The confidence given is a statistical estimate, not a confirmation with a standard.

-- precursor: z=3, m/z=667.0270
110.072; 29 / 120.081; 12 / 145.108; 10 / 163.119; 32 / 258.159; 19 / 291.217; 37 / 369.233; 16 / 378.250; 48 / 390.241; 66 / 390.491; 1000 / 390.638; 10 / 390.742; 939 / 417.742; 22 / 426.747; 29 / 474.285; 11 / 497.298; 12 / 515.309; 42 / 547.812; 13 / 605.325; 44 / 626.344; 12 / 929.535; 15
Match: [iTRAQ4plex]-K[iTRAQ4plex]SNFSLEDFQHSK[iTRAQ4plex] 90%
Modified residues: an iTRAQ 4-plex tag on the N-terminus, an iTRAQ 4-plex tag on K1 and an iTRAQ 4-plex tag on K13; Theoretical neutral mass: 1998.0536 Da; Intensity explained: 14%; From protein: 3-keto-steroid reductase/17-beta-hydroxysteroid dehydrogenase 7 (HSD17B7, P56937); Position in protein: 176-188; Protein's organism: Homo sapiens; Neutral mass: 1998.059 Da; Residues whose order the peaks leave open: K1-S5, L6-E7, F9-Q10
Explained peaks:
* 291.217 = y1 +K[iTRAQ4plex]
* 378.250 = y2 +S
* 515.309 = y3 +H
* 258.159 = y3++
* 426.747 = b5++
* 547.812 = b7++ +LE
* 605.325 = b8++ +D
* 497.298 = y3-H2O
* 626.344 = y4-NH3
* 417.742 = b5-H2O++
* 474.285 = b6-H2O++
* 110.072 = H immonium
* 120.081 = F immonium

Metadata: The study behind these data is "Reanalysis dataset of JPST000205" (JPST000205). Taxon: Homo sapiens. The enzyme used for digestion was trypsin. Mass spectrometer used: LTQ Orbitrap Velos.